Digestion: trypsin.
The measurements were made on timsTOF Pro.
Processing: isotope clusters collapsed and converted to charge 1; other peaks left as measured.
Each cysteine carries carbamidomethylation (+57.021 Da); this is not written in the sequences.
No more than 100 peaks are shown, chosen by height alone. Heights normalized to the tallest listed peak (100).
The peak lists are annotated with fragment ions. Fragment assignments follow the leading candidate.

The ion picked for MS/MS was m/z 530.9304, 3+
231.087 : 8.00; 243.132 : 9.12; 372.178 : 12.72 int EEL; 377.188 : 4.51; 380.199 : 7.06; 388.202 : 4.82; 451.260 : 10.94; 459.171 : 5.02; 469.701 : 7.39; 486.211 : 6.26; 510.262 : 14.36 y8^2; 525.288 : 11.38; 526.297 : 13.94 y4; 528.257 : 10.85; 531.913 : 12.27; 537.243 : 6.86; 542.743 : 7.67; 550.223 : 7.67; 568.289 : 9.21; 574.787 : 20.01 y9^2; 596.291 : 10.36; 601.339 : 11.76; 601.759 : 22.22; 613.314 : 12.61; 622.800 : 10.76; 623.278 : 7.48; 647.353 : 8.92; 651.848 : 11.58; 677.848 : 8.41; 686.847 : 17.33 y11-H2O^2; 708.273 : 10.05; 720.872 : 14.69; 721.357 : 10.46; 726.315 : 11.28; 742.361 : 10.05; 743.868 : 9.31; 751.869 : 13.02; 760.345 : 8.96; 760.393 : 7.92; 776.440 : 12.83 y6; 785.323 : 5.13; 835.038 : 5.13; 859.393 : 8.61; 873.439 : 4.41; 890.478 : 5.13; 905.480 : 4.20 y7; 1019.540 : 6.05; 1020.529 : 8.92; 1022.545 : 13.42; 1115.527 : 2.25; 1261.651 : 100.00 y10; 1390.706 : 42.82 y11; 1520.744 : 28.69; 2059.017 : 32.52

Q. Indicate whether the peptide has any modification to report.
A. Nope.

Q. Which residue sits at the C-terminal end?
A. Lysine, i.e. K.

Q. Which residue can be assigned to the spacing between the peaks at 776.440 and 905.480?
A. A residue mass of 129.043, that of glutamate (E), matches the observed gap of 129.040.

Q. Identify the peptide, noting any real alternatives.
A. AEELENELHHLEK
Est. probability: 99%

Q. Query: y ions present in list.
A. y4, y6, y7, y8, y9, y10 and y11.